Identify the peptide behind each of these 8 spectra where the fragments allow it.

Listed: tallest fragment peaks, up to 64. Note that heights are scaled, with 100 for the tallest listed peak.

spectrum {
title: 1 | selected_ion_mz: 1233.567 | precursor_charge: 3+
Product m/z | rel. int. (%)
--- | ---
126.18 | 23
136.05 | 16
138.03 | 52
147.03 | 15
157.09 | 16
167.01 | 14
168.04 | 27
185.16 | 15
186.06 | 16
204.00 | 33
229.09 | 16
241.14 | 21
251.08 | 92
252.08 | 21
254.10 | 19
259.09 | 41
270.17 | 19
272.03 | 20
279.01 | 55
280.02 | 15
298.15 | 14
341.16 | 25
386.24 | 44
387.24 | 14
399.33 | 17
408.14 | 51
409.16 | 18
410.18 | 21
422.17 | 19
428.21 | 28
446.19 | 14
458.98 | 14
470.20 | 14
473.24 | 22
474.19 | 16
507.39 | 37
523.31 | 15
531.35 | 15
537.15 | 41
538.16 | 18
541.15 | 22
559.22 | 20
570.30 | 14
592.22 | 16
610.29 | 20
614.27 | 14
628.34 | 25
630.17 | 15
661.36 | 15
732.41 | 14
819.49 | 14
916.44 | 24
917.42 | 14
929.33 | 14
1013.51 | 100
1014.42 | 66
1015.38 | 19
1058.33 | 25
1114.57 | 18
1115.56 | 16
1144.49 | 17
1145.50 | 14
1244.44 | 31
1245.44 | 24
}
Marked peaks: -
Best candidate: unidentified

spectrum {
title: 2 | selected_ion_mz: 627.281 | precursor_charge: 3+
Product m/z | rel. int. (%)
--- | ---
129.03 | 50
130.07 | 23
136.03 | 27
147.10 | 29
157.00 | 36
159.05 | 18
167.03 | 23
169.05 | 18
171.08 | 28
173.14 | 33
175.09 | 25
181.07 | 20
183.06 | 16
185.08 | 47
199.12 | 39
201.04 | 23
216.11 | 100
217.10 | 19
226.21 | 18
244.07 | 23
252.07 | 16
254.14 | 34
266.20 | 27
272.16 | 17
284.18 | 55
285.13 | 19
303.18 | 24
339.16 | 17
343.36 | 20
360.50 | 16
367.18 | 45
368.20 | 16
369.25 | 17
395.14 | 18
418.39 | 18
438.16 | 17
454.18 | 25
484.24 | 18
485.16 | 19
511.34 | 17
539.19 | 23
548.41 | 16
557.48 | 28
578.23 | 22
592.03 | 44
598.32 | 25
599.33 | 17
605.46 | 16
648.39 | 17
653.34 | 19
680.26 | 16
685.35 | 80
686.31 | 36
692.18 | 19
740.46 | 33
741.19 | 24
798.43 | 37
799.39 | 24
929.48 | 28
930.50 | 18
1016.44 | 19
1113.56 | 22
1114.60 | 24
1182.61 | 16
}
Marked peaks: {"147.10": "y1", "284.18": "y2", "484.24": "y4", "598.32": "y5", "685.35": "y6", "343.36": "y6++", "798.43": "y7", "929.48": "y8", "1016.44": "y9", "1113.56": "y10", "557.48": "y10++", "741.19": "y13++", "216.11": "b2", "303.18": "b3", "129.03": "y1-H2O", "266.20": "y2-H2O", "548.41": "y10-H2O++", "1182.61": "y11-H3PO4", "592.03": "y11-H3PO4++", "648.39": "y12-H3PO4++", "199.12": "b2-NH3", "686.31": "y6 isotope", "799.39": "y7 isotope", "930.50": "y8 isotope"}
Best candidate: TNSPSIS(ph)PSMLSNAEHK
P(correct): 98%
Also possible: none

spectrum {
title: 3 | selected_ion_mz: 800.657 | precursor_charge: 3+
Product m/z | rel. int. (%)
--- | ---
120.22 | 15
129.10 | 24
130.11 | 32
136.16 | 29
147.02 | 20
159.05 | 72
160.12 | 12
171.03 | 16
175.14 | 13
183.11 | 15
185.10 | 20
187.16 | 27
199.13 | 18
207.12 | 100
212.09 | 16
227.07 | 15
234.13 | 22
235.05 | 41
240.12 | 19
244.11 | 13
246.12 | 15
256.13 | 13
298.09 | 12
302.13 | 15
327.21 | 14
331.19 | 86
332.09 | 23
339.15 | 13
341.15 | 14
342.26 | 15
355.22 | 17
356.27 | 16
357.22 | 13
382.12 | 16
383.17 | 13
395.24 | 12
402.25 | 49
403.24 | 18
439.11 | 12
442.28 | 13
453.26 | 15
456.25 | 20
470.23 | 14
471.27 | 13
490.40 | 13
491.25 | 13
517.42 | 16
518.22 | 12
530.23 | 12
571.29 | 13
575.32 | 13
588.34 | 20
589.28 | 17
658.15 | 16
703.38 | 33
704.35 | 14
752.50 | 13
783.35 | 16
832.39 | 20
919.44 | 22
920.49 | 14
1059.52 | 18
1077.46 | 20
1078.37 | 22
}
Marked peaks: {"147.02": "y1", "234.13": "y2", "331.19": "y3", "402.25": "y4", "588.34": "y6", "703.38": "y7", "832.39": "y8", "919.44": "y9", "1077.46": "y11", "235.05": "b2", "382.12": "b3", "129.10": "y1-H2O", "130.11": "y1-NH3", "571.29": "y6-NH3", "1078.37": "b21-H3PO4++", "207.12": "a2", "120.22": "imm(F)", "159.05": "imm(W)", "403.24": "y4 isotope", "704.35": "y7 isotope", "920.49": "y9 isotope"}
Best candidate: SFFTDGS(ph)LDSWGTSEDADAPSK
P(correct): 40%
Also possible: SFFTDGSLDS(ph)WGTSEDADAPSK, 25%; SFFT(ph)DGSLDSWGTSEDADAPSK, 15%; SFFTDGSLDSWGT(ph)SEDADAPSK, 15%

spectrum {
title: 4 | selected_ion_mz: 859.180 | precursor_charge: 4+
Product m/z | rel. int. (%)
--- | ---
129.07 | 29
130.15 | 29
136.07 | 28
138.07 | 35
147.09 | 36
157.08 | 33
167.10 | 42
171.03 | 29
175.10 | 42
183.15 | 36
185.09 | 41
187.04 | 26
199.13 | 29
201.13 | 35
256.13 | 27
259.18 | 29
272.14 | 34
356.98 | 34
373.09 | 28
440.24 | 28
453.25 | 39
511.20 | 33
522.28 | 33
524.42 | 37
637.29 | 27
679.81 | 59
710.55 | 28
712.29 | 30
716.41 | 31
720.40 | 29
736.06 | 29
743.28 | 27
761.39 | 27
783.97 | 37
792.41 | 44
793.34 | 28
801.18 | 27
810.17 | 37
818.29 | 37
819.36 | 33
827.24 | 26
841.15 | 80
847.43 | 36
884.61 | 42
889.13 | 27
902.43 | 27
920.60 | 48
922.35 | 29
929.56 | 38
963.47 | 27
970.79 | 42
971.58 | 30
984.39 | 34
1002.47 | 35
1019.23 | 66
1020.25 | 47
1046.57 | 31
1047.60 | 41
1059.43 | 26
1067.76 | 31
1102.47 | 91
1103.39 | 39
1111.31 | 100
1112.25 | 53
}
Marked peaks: -
Best candidate: no confident match

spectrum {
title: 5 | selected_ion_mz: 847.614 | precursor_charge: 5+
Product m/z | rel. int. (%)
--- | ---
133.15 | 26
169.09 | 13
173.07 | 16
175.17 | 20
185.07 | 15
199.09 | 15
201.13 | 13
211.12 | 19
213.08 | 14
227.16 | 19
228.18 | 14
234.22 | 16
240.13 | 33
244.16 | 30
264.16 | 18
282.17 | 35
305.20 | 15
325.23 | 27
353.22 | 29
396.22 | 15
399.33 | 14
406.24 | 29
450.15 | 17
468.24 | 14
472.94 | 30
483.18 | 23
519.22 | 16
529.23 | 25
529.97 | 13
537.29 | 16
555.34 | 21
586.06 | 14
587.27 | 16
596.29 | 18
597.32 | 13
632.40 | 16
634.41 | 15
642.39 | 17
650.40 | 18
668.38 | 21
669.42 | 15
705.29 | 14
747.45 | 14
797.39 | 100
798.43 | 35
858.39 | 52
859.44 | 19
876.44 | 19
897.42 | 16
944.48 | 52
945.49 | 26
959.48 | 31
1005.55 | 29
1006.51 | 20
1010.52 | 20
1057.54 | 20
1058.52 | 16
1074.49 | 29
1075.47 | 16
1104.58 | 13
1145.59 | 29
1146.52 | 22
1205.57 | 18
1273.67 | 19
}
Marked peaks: -
Best candidate: none found

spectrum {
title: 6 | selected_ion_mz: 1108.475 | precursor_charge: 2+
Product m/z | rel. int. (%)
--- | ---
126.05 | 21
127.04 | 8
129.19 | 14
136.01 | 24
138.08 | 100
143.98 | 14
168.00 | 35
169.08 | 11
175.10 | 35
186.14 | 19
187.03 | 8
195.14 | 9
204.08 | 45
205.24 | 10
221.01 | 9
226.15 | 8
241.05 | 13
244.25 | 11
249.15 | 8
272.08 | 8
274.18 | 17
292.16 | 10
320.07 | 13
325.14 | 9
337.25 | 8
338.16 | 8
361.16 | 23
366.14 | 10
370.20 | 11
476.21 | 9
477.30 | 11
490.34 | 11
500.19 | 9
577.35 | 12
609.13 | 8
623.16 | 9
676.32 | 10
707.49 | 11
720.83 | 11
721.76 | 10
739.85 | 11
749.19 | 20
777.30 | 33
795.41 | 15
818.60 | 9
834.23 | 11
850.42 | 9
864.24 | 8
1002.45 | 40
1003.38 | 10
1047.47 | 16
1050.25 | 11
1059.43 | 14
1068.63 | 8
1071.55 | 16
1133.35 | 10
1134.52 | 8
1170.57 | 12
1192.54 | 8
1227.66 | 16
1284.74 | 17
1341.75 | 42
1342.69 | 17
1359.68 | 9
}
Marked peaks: {"361.16": "y2", "490.34": "y3", "577.35": "y4", "1002.45": "y8", "338.16": "b3", "834.23": "b8", "1047.47": "b11", "1071.55": "y9-H3PO4", "1170.57": "y10-H3PO4", "1227.66": "y11-H3PO4", "739.85": "y14-H3PO4++", "320.07": "b3-H2O", "623.16": "b6-NH3", "175.10": "y1 or b2", "777.30": "b7 or y6", "1341.75": "y13-H3PO4 or b14-H3PO4", "1059.43": "precursor-H3PO4++", "136.01": "imm(Y)", "1003.38": "y8 isotope"}
Best candidate: SSYSSQHGGGVS(ph)PQSLSEWR
P(correct): 75%
Also possible: SSYSSQHGGGVSPQS(ph)LSEWR, 20%

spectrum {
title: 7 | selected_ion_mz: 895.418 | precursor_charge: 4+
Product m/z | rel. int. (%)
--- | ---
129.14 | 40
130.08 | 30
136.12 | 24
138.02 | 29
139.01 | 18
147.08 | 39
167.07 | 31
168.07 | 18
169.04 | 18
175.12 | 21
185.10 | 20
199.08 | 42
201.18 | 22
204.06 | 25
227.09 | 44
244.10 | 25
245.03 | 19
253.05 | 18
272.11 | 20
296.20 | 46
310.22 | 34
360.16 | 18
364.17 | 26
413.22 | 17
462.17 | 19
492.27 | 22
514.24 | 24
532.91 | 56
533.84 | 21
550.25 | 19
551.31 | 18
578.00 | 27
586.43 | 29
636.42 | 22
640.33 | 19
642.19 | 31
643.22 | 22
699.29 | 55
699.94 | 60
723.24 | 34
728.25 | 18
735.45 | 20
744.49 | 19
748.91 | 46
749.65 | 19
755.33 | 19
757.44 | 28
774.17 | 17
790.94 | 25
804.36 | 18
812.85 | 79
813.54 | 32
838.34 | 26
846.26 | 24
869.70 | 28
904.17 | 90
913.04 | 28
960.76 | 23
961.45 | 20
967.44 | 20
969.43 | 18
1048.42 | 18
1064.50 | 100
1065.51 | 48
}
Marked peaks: {"147.08": "y1", "310.22": "y2", "723.24": "y6", "838.34": "y7", "967.44": "y8", "1064.50": "y9", "532.91": "y9++", "227.09": "b2", "364.17": "b3", "492.27": "b4", "744.49": "b6", "642.19": "b12++", "699.29": "b13++", "748.91": "b14++", "812.85": "b15++", "869.70": "b16++", "129.14": "y1-H2O", "199.08": "a2", "136.12": "imm(Y)", "1065.51": "y9 isotope"}
Best candidate: LLHQHDGSGSLHDVQLSLPSS(ph)PEPEDGDQIYK
P(correct): 65%
Also possible: LLHQHDGSGSLHDVQLSLPS(ph)SPEPEDGDQIYK, 30%

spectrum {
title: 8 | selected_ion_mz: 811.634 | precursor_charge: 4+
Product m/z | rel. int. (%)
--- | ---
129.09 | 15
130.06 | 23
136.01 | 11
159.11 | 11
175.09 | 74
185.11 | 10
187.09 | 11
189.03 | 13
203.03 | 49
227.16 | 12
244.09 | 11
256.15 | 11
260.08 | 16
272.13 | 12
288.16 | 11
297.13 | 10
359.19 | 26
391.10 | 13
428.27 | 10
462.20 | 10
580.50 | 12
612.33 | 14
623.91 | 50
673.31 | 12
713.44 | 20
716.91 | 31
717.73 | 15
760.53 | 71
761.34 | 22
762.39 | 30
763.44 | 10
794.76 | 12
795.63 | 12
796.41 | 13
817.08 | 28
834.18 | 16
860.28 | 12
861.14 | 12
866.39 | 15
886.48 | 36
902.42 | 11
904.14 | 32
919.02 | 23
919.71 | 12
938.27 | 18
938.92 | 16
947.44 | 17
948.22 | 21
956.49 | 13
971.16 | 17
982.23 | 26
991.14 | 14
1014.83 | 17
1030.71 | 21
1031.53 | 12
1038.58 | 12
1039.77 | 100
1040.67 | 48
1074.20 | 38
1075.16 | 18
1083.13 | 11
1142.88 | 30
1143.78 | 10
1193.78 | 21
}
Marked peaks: {"175.09": "y1", "359.19": "y3", "902.42": "y9", "580.50": "y12++", "623.91": "y13++", "673.31": "y14++", "716.91": "y15++", "760.53": "y16++", "817.08": "y17++", "904.14": "y19++", "947.44": "y20++", "1039.77": "y22++", "866.39": "y26+++", "203.03": "b2", "391.10": "b4", "244.09": "y2-H2O", "612.33": "y6-NH3", "1074.20": "y23-H3PO4++", "1142.88": "y24-H3PO4++", "185.11": "b2-H2O", "462.20": "a5", "860.28": "y18++ or y26-H2O+++"}
Best candidate: MAMGVSALTHS(ph)PSSSSISSVSSVASSVGGRPSR
P(correct): 75%
Also possible: MAMGVS(ph)ALTHSPSSSSISSVSSVASSVGGRPSR, 10%; MAMGVSALT(ph)HSPSSSSISSVSSVASSVGGRPSR, 10%

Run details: Organism: Mus musculus. Acquisition was done on Orbitrap Fusion Lumos. Low-resolution MS/MS; allow 0.5 m/z on fragment masses.